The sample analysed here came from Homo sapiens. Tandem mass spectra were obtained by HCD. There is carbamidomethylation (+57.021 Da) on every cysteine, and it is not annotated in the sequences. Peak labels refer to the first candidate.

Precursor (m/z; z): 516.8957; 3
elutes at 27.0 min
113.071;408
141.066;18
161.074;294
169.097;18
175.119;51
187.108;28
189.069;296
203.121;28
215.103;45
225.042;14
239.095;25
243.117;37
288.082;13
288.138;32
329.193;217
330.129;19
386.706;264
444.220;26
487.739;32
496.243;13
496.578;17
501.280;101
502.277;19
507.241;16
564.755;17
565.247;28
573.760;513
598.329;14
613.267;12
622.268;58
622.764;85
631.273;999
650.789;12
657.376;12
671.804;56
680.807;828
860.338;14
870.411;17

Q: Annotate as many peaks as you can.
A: 631.273 is y12^2, 680.807 is y13^2, 573.760 is y11^2, 189.069 is b2, 161.074 is a2, 386.706 is y7^2, 329.193 is y6^2, 501.280 is y5, 622.764 is y12-17^2, 622.268 is y12-18^2, 671.804 is y13-18^2, 175.119 is y1, 215.103 is internal-VD, 487.739 is y9^2, 288.138 is b3, 187.108 is internal-VD-28, 565.247 is y11-17^2, 444.220 is y8^2, 330.129 is internal-VDD, 169.097 is internal-PA, 564.755 is y11-18^2, 870.411 is y8-17, 507.241 is y10-18^2, 288.082 is internal-DDG, 657.376 is y6

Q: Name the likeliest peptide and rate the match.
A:
#1 GMVDDGSDDRPAGTR: 0.99

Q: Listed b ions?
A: b2 and b3.

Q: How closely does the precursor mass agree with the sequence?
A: Error in ppm: +1.2 (calculated m/z 516.8951).